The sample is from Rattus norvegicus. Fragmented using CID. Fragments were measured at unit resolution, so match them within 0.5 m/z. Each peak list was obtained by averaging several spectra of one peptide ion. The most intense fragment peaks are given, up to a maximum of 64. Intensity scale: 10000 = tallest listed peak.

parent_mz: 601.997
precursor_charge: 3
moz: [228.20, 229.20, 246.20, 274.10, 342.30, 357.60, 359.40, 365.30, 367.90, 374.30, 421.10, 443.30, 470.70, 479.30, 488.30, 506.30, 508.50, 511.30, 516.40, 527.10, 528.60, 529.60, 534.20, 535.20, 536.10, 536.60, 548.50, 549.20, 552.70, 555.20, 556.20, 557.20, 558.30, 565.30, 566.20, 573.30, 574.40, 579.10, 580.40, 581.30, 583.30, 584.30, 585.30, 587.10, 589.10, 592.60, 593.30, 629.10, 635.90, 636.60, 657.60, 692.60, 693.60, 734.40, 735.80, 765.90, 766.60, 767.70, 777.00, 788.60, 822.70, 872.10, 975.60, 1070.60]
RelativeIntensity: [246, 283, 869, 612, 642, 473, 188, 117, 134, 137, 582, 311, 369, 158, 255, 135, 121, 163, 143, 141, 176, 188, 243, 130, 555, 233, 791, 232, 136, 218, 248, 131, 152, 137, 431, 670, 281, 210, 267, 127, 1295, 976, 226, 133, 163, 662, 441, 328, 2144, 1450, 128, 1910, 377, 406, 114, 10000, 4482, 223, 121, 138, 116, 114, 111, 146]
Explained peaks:
* 765.90 = y(13)^2
* 635.90 = y(11)^2
* 692.60 = y(12)^2
* 246.20 = a(2) or y(4)^2
* 573.30 = b(5)-H2O
* 274.10 = b(2)
* 421.10 = b(3)
* 536.10 = b(9)^2
* 734.40 = y(6)
* 629.10 = b(10)^2
* 574.40 = b(5)-H2O 13C
* 534.20 = b(4)
Sequence: C[Carbamidomethyl]IFLGRPILWGLAC[Carbamidomethyl]K
Est. probability: 99%
Cleavages seen: 5 of 14
Taxon: Rattus norvegicus
Residues the ladder does not order: C1-I2, G5-L9, G11-K15